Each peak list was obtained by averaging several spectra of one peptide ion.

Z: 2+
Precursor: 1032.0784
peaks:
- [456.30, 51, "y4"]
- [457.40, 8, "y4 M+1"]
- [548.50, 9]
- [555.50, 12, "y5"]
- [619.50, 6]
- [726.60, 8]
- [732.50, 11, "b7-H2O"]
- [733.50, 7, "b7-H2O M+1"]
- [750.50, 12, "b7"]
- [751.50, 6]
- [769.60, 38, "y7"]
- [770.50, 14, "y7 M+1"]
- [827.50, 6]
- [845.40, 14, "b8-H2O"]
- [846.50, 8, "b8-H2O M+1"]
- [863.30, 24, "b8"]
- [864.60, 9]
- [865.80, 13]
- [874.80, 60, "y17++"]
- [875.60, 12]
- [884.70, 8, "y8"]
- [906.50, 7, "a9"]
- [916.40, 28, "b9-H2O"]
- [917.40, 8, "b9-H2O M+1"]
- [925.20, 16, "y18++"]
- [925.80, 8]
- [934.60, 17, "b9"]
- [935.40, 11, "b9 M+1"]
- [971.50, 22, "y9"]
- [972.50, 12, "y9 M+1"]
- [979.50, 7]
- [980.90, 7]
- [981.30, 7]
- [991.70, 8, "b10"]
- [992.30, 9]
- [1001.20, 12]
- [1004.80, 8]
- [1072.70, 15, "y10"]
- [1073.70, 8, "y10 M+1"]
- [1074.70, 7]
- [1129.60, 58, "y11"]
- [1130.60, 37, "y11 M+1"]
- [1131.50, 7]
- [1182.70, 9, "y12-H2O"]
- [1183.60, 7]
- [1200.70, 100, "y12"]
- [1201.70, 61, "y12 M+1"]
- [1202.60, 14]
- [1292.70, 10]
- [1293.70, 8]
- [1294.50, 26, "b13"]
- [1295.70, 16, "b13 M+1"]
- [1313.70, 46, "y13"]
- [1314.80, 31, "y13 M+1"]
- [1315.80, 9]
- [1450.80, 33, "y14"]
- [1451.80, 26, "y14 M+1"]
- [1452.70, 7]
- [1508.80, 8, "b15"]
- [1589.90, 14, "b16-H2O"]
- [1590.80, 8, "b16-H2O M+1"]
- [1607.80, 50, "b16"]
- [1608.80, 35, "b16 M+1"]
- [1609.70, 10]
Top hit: LTTPSLHIAGTSDTLVPLAR - 99%
Mods: none
Elemental formula: C91H155N25O29
Backbone bonds with an ion: 12 of 19
Protein match: Dihydrofolate reductase (dfr1, P36591)
Residues the ladder does not order: L1-T2, P4-L6, T14-L15, P17-R20

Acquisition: The sample derives from Schizosaccharomyces pombe. For these spectra the fragmentation method was CID. Expect fragment mass errors of up to 0.5 m/z.